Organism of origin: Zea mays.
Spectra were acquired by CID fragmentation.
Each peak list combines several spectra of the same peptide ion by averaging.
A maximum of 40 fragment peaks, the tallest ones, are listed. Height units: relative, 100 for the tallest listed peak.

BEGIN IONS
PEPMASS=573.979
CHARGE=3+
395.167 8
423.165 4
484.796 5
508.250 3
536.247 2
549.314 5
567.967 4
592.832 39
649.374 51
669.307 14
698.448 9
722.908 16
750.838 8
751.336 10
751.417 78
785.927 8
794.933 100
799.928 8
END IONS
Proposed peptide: MSGFLSENRPVLTLR
ID confidence: very strong
PTMs: none | Chemical formula: C75H126N22O22S | Calculated mass: 1718.9138 Da | Intensity explained: 90% | Order not fixed by the main ion series: N8-R9, P10-R15
Identified fragments:
395.167 → a4
423.165 → b4
484.796 → y8^2
508.250 → a5
536.247 → b5
549.314 → y9^2
567.967 → parent-H2O^3
592.832 → y10^2
649.374 → y11^2
698.448 → y6
722.908 → y12^2
751.417 → y13^2
785.927 → y14-H2O^2
794.933 → y14^2